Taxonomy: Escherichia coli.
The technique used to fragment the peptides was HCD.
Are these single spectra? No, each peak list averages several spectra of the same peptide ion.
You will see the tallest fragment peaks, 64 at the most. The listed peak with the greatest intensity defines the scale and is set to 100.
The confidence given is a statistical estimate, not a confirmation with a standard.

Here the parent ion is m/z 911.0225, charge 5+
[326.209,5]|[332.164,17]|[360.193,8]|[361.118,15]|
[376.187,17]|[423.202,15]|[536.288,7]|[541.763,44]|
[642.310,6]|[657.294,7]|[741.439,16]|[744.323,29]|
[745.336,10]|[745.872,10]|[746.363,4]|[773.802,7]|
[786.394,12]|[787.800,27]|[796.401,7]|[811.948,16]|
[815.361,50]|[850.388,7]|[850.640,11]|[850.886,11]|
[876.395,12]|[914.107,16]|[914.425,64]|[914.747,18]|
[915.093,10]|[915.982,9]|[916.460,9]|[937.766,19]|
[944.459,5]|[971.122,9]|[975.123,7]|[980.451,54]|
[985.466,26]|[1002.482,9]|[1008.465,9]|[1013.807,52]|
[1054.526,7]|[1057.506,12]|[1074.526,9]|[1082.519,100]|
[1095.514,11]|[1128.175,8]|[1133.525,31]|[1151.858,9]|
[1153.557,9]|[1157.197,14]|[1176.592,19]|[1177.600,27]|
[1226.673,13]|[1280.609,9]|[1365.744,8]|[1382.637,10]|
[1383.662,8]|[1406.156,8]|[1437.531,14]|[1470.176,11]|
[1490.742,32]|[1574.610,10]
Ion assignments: int(VPY) 360.193, int(MND) 361.118, y3-H2O+ 423.202, y10++ 541.763, y5+ 657.294, y6+ 744.323, y6+ 13C 745.336, b12++ 787.800, y7+ 815.361, b21+++ 876.395, b22+++ 914.107, y8+ 914.425, b23+++ 937.766, b24+++ 980.451, y9+ 985.466, y10+ 1082.519, b28+++ 1133.525, y11+ 1153.557, b29+++ 1157.197, y13+ 1382.637, y13+ 13C 1383.662, b23++ 1406.156, b11+ 1437.531, b24++ 1470.176, b12+ 1574.610
Plausible peptides: {"DGQDC[Carbamidomethyl]ERW[Oxidation]NM[Oxidation]LHPLETPRVPYIAQVMNDAPAVASTDYMK": "fairly high, 85%"}
Cleavages seen: 14 of 38